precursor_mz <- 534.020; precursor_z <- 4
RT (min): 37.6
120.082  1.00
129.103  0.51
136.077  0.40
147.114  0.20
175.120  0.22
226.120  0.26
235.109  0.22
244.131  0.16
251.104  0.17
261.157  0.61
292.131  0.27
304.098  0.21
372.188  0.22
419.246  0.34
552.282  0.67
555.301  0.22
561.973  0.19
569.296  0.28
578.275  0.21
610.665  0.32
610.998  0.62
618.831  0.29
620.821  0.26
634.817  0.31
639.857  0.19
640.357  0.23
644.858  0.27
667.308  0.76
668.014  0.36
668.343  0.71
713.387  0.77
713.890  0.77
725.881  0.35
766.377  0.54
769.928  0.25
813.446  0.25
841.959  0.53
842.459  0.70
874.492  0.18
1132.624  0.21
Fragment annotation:
120.082	imm(F)
129.103	y1-H2O+
136.077	imm(Y)
147.114	y1+
244.131	y2-NH3+
261.157	y2+
292.131	int YQ
304.098	b3+
372.188	y3-NH3+
552.282	y4+
578.275	b11++
610.665	y16+++
610.998	y16+++ isotope
634.817	b12++
644.858	y11++
667.308	y5+
668.014	y18+++
668.343	y18+++ isotope
713.387	y12++
713.890	y12++ isotope
766.377	y6+
769.928	y13++
813.446	y14++
841.959	y15++
842.459	y15++ isotope
Best match: MGDFGSIHRPGIVVDYQNK
P(correct): 99%
Elemental formula: C94H145N27O28S
Theoretical neutral mass: 2132.0473 Da
Matched intensity: 76%
Bond coverage: 14 of 18
Protein's organism: Homo sapiens

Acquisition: Source organism: Homo sapiens. Precursor fragmentation: HCD.